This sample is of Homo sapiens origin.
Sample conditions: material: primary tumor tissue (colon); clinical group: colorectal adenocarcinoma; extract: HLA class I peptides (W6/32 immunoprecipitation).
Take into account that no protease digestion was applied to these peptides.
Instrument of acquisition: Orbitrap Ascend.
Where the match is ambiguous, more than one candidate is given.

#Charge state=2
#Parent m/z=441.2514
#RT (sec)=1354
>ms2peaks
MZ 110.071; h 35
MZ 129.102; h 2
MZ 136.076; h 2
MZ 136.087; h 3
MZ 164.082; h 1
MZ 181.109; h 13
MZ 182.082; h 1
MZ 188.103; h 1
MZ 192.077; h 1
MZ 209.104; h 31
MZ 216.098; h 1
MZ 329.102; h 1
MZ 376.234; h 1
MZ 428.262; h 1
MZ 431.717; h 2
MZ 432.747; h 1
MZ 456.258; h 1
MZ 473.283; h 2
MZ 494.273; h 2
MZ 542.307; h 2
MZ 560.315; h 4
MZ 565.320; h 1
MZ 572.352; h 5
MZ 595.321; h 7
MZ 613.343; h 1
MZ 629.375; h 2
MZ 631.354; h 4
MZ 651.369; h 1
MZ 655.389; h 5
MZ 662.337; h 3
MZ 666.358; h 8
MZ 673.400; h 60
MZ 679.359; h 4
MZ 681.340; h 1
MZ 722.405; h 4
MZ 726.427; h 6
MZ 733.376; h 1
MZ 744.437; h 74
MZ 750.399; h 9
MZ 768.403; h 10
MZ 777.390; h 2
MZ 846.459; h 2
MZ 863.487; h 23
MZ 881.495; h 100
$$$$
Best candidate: HATVRNAL, confident, 99%
Mods: none
Elemental formula: C37H64N14O11
Theoretical neutral mass: 880.4879 Da
Matched intensity: 81%
Bonds covered: 7 of 7
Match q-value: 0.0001
From protein: DNA-binding protein SATB2 (SATB2, Q9UPW6)
Organism: Homo sapiens
Neutral mass: 880.488 Da
Explained peaks:
473.283 y4
572.352 y5
673.400 y6
744.437 y7
209.104 b2
565.320 b5
679.359 b6
750.399 b7
456.258 y4-NH3
655.389 y6-H2O
726.427 y7-H2O
662.337 b6-NH3
733.376 b7-NH3
181.109 a2
651.369 a6
722.405 a7
881.495 p
428.262 int(ATVR)
110.071 Imm-H